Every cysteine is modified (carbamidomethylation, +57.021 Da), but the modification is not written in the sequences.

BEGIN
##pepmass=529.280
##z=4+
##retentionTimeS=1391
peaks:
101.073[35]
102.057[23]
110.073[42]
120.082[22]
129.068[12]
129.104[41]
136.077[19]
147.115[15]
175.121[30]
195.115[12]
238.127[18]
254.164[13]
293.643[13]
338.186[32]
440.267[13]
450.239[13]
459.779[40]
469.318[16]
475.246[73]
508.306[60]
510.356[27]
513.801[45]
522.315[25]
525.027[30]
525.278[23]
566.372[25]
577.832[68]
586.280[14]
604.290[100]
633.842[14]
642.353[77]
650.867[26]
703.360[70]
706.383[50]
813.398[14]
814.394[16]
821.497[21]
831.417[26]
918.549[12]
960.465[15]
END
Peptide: RPKKPGQSFQEQVEHYR (0.99)
Modified residues: none
Formula: C93H144N30O27
Calculated monoisotopic mass: 2113.0817 Da
Matched intensity: 73%
Cleavages seen: 11 of 16
Taxon: Homo sapiens
Observed mass: 2113.091 Da
Peak labels:
immonium Q	101.073
immonium E	102.057
immonium H	110.073
immonium F	120.082
immonium Y	136.077
y1	175.121
y3^2+	238.127
b2	254.164
y4-18^2+	293.643
y2	338.186
b8^2+	440.267
y3	475.246
b4	510.356
b9^2+	513.801
precursor-17^4+	525.027
precursor-17^4+ 13C	525.278
b10^2+	577.832
y4-18	586.280
y4	604.290
b11-17^2+	633.842
b11^2+	642.353
y5	703.360
b12^2+	706.383
y6-17	814.394
y6	831.417
y7	960.465

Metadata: The sample was prepared from Homo sapiens. Sample details: strain: HEK293; material: cells; fraction: 01. Cleavage enzyme: trypsin. Which fragmentation method? HCD.